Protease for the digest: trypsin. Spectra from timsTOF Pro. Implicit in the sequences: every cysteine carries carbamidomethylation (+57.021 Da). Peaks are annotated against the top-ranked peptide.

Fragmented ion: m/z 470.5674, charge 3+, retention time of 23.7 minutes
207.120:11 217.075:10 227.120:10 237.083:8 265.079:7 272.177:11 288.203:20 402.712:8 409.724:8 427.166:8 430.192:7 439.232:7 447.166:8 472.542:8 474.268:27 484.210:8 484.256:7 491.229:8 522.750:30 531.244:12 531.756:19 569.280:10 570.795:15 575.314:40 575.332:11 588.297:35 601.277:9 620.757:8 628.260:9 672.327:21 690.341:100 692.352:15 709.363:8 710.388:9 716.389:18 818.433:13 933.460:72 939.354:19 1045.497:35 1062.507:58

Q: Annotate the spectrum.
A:
- y2, 288.203
- y4, 474.268
- y5, 575.314
- y6, 690.341
- y7, 818.433
- y7^2, 409.724
- y8, 933.460
- y9, 1062.507
- y9^2, 531.756
- y10^2, 588.297
- y6-18, 672.327
- y9-18^2, 522.750

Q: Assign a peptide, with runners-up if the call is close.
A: SFIEDKDTGELR - 99%

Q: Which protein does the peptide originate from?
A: Large ribosomal subunit protein bL32 (rpmF, B8GW65), residues 26 to 37.

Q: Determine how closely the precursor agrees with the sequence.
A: From the calculated m/z, 470.5684, an error of -2.2 ppm follows.

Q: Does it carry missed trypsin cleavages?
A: n = 1; after K6.

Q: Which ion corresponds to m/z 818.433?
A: The peak at m/z 818.433 is y7: the last 7 residues (KDTGELR), charge 1+.